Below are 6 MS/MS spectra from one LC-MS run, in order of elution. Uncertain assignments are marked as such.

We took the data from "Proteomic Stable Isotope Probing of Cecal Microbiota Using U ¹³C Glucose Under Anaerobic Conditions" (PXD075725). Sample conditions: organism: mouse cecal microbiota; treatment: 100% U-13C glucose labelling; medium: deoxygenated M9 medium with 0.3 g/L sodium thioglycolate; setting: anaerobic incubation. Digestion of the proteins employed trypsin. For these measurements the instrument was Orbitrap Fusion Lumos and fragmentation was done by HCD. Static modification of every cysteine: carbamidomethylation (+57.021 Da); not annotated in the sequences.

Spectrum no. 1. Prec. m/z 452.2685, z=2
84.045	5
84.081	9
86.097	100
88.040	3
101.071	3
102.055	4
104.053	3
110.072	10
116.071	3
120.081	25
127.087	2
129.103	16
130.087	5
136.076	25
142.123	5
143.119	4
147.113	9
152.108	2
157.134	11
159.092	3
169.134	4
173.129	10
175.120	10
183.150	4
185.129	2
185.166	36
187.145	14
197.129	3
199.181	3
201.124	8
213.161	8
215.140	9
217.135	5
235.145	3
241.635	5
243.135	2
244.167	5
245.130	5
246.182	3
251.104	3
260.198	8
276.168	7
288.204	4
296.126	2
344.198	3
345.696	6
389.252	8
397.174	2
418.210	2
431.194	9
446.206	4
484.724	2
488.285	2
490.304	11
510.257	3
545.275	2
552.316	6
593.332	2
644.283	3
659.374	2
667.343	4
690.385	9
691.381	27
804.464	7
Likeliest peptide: VLSNPFVK [60%]
Ion assignments: 84.081 is imm. K-NH3; 86.097 is imm. L/I; 120.081 is imm. F; 129.103 is y(1)-H2O+; 130.087 is y(1)-NH3+; 147.113 is y(1)+; 173.129 is int(LS-CO); 185.166 is a(2)+; 201.124 is int(LS); 213.161 is b(2)+; 217.135 is int(PF-CO); 245.130 is int(PF); 246.182 is y(2)+; 344.198 is int(PFV); 446.206 is int(SNPF); 490.304 is y(4)+; 691.381 is y(6)+; 804.464 is y(7)+

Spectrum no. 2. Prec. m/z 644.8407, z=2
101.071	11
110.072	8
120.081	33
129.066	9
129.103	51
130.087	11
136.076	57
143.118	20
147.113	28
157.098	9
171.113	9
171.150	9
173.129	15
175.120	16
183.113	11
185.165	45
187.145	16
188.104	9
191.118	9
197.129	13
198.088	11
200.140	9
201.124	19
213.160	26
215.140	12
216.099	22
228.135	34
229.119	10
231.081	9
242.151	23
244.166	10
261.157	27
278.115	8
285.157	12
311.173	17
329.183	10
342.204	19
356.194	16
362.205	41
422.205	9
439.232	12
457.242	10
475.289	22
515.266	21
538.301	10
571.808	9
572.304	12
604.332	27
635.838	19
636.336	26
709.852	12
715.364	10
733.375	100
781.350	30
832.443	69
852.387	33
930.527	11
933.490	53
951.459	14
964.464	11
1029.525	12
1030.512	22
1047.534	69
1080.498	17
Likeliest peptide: AGINTDITEINK [45%] / AIGNTDITEINK [30%]
The peaks leave doubt about the order of one residue pair.
Ion assignments for the leading candidate: 101.071 is a(2)+; 129.066 is b(2)+; 129.103 is y(1)-H2O+; 130.087 is y(1)-NH3+; 147.113 is y(1)+; 242.151 is b(3)+; 261.157 is y(2)+; 285.157 is int(GIN); 311.173 is int(INT-H2O); 329.183 is int(INT); 356.194 is b(4)+; 439.232 is b(5)-H2O+; 457.242 is b(5)+; 515.266 is y(9)-H2O++; 571.808 is y(10)-H2O++; 572.304 is y(10)-NH3++; 604.332 is y(5)+; 635.838 is p-H2O++; 636.336 is p-NH3++; 832.443 is y(7)+; 933.490 is y(8)+; 1029.525 is y(9)-H2O+; 1030.512 is y(9)-NH3+; 1047.534 is y(9)+

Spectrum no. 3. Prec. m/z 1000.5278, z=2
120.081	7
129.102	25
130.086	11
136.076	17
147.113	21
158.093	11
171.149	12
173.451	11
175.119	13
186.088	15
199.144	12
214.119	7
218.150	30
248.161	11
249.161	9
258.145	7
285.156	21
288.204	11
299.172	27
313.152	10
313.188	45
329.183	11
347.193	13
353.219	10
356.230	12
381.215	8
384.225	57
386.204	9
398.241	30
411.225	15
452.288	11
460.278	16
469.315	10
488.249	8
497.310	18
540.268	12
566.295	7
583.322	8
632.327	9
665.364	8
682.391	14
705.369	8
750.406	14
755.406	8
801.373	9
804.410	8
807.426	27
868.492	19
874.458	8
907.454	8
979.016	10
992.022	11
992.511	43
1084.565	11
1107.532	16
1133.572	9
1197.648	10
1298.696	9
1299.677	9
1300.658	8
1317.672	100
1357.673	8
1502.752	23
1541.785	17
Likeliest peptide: unknown
Several fragments fit a peptide of similar m/z: VVNALGQPIDGQGPIEYTK (2+), giving 147.113 is y(1)+; 199.144 is b(2)+; 248.161 is y(2)+; 313.188 is b(3)+; 384.225 is b(4)+; 411.225 is y(3)+; 497.310 is b(5)+; 540.268 is y(4)+; 682.391 is b(7)+; 750.406 is y(6)+; 807.426 is y(7)+; 992.511 is y(9)+; 1107.532 is y(10)+; 1317.672 is y(12)+; 1502.752 is y(14)+

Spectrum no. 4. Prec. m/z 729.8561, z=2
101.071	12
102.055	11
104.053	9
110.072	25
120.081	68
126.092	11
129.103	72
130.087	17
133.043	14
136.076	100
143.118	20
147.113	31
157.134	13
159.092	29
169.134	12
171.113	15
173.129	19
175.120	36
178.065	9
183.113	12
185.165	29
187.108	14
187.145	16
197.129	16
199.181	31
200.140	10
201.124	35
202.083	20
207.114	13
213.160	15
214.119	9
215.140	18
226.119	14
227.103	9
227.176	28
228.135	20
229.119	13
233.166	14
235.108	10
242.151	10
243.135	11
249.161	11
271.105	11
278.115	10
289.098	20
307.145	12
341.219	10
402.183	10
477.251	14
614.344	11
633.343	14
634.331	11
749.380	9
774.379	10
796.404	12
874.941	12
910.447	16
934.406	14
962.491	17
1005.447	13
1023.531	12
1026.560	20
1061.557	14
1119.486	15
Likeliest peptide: unknown

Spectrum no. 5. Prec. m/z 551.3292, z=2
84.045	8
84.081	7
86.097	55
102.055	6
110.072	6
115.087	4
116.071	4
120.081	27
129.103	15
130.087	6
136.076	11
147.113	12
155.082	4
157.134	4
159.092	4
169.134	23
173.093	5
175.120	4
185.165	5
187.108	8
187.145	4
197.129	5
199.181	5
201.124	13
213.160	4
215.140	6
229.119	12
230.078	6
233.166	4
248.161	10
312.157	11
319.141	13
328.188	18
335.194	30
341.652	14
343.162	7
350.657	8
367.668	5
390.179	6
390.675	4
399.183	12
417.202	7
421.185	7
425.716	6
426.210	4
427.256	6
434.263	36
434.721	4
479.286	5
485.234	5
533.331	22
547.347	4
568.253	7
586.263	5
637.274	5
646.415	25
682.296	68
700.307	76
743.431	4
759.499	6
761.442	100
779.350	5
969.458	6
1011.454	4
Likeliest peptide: NDLLVISSIK [95%]
Ion assignments: 84.081 is imm. K-NH3; 86.097 is imm. L/I; 129.103 is y(1)-H2O+; 130.087 is y(1)-NH3+; 147.113 is y(1)+; 230.078 is b(2)+; 343.162 is b(3)+; 434.263 is y(4)+; 547.347 is y(5)+; 646.415 is y(6)+; 759.499 is y(7)+

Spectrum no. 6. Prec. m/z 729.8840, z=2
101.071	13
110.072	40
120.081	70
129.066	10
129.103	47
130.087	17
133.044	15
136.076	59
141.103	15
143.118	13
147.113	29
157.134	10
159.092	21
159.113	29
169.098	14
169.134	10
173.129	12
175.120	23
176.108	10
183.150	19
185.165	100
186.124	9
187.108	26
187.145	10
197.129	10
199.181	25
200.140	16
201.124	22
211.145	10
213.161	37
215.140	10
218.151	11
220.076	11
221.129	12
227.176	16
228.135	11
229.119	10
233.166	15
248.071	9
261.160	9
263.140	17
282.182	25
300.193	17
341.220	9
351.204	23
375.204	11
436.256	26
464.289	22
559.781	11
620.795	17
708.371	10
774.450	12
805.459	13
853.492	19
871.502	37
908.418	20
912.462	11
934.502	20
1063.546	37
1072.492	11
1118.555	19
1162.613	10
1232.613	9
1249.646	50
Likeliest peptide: LLNPLGEETSVMR [55%]
Ion assignments: 175.120 is y(1)+; 199.181 is a(2)+; 227.176 is b(2)+; 341.220 is b(3)+; 559.781 is y(10)++; 908.418 is y(8)+; 1118.555 is y(10)+